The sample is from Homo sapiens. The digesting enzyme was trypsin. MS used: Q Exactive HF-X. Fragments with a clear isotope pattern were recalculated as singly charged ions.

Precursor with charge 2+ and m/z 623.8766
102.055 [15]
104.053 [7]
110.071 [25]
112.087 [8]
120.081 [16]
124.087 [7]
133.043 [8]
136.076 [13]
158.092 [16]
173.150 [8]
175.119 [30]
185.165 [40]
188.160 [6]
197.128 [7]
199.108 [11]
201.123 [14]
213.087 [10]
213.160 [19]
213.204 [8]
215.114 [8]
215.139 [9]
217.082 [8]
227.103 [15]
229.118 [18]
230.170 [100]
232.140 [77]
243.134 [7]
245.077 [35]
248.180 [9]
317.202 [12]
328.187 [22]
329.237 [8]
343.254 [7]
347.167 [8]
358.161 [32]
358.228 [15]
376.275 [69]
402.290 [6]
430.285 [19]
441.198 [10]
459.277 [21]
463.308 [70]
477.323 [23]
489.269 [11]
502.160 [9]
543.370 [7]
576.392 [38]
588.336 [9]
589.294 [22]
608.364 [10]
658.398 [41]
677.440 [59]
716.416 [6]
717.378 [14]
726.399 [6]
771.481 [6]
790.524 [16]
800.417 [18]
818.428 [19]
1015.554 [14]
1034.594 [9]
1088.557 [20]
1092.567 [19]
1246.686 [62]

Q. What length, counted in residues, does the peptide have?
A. Its length is 9 residues.

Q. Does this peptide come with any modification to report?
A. Yep: a TMT 6/10/11-plex tag on K9.

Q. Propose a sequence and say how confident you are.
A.
- VLDELTLSK[+229.1629] - very strong

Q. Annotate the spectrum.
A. 230.170: tag ion | 463.308: y2 | 376.275: y1 | 677.440: y4 | 185.165: a2 | 576.392: y3 | 358.161: LDE internal | 328.187: b3 | 213.160: b2 | 790.524: y5 | 102.055: E immonium | 1034.594: y7

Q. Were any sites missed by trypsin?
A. It has none.